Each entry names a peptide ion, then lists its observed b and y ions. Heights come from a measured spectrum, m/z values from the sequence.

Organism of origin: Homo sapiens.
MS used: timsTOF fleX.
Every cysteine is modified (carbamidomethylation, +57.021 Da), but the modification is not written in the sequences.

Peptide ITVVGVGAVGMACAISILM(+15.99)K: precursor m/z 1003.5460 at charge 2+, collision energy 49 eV
[796.493, 75] <b9>
[853.514, 98] <b10>
[951.500, 27] <y8>
[984.555, 27] <b11>
[1022.537, 100] <y9>
[1055.592, 58] <b12>
[1153.578, 62] <y10>
[1210.599, 70] <y11>

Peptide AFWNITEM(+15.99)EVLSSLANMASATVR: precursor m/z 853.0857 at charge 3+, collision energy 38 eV
[604.309, 72] <y12(2+)>
[632.319, 97] <b5>
[849.425, 84] <y8>
[862.409, 18] <b7>
[920.462, 66] <y9>
[963.469, 100] <y18(2+)>
[1009.445, 66] <b8>
[1033.546, 40] <y10>
[1120.578, 34] <y11>
[1138.487, 37] <b9>
[1170.072, 75] <y21(2+)>
[1207.610, 54] <y12>
[1419.762, 15] <y14>

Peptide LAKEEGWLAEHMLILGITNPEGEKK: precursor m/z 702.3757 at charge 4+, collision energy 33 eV
[801.410, 54] <y7>
[867.966, 43] <b15(2+)>
[896.477, 100] <b16(2+)>
[902.458, 78] <y8>
[997.043, 98] <y18(2+)>
[998.531, 22] <b9>
[1060.564, 52] <b19(2+)>
[1072.563, 39] <y10>
[1173.612, 57] <b21(2+)>

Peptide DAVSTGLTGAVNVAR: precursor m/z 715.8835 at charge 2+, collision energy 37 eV
[745.373, 30] <b8>
[873.431, 15] <b10>
[900.526, 15] <y9>
[957.548, 100] <y10>
[972.500, 31] <b11>
[1058.595, 68] <y11>
[1086.543, 38] <b12>
[1145.627, 50] <y12>

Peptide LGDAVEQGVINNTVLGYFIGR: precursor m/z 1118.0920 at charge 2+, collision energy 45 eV
[713.346, 82] <b7>
[825.462, 75] <y7>
[869.436, 19] <b9>
[924.530, 18] <y8>
[982.520, 76] <b10>
[1025.578, 36] <y9>
[1096.563, 85] <b11>
[1139.621, 100] <y10>
[1465.816, 55] <y13>

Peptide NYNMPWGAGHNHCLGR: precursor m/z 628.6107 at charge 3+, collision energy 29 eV
[681.318, 100] <y12(2+)>
[690.289, 79] <b12(2+)>
[803.859, 84] <y14(2+)>
[806.329, 12] <b6>
[885.391, 71] <y15(2+)>
[950.437, 14] <y8>
[1021.474, 14] <y9>
[1078.496, 59] <y10>

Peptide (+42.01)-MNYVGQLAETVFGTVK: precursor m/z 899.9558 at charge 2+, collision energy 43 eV
[848.397, 47] <b7>
[880.477, 49] <y8>
[919.434, 100] <b8>
[951.515, 83] <y9>
[1048.477, 81] <b9>
[1064.599, 47] <y10>
[1192.657, 92] <y11>

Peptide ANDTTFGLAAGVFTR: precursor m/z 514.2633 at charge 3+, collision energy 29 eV
[650.278, 44] <b6>
[650.362, 100] <y6>
[707.299, 10] <b7>
[834.483, 12] <y8>
[891.505, 65] <y9>
[1038.573, 21] <y10>

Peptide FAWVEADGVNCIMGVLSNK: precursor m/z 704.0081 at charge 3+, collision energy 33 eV
[748.402, 38] <y7>
[861.486, 100] <y8>
[876.389, 43] <b8>
[946.456, 48] <y17(2+)>
[975.457, 36] <b9>
[1021.517, 52] <y9>
[1089.500, 20] <b10>
[1135.560, 70] <y10>

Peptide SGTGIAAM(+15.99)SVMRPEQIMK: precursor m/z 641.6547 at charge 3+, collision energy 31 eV
[839.428, 95] <y15(2+)>
[889.952, 76] <y16(2+)>
[901.492, 54] <y7>
[918.462, 100] <y17(2+)>
[1131.601, 54] <y9>

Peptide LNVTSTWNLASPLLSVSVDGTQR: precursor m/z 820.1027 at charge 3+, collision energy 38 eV
[771.928, 44] <y15(2+)>
[802.409, 46] <b7>
[861.442, 8] <y8>
[916.452, 44] <b8>
[921.989, 34] <y17(2+)>
[948.474, 100] <y9>
[1029.536, 39] <b9>
[1061.559, 42] <y10>
[1066.553, 17] <y20(2+)>
[1100.573, 8] <b10>
[1116.087, 69] <y21(2+)>
[1187.605, 35] <b11>